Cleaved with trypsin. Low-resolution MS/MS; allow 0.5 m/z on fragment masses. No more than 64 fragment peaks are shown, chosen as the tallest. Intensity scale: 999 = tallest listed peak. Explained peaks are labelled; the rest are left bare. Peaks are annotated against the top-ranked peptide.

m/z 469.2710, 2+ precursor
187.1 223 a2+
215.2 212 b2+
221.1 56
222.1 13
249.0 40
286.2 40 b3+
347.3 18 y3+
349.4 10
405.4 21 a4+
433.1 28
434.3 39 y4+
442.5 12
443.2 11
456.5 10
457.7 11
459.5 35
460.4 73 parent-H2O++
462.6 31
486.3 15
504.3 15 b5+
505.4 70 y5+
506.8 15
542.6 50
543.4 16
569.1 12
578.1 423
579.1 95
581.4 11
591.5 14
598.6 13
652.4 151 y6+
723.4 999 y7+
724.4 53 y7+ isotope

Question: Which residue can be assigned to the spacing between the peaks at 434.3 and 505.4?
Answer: Observed 71.1, residue mass 71.0, matched to alanine (A).

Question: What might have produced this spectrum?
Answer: TLAFASSLK
Match confidence: 0.99